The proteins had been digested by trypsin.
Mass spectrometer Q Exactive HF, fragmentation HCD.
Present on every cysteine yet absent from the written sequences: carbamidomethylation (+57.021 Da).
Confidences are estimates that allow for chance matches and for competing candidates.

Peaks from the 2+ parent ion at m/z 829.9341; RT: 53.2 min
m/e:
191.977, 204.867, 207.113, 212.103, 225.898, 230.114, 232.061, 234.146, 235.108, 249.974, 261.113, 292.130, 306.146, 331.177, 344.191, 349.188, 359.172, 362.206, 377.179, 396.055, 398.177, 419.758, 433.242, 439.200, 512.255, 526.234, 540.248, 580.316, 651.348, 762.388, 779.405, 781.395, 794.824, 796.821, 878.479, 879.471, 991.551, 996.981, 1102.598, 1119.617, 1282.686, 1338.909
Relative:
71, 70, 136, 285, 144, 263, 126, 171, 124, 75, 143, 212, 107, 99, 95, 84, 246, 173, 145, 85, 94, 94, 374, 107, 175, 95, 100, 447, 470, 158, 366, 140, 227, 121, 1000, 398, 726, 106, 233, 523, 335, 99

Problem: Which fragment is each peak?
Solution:
234.146  y2 +SK
362.206  y3 +Q
433.242  y4 +A
580.316  y5 +F
651.348  y6 +A
779.405  y7 +Q
878.479  y8 +V
991.551  y9 +I
1119.617  y10 +Q
1282.686  y11 +Y
230.114  b3 +AAS
377.179  b4 +F
540.248  b5 +Y
781.395  b7 +QI
344.191  y3-H2O
762.388  y7-NH3
1102.598  y10-NH3
212.103  b3-H2O
359.172  b4-H2O
349.188  a4
512.255  a5
207.113  int. SF-CO
235.108  int. SF
292.130  int. YQ
306.146  int. ASF
439.200  int. FYQ
526.234  int. SFYQ

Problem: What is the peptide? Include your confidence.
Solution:
* AASFYQIVQAFAQSK, 0.99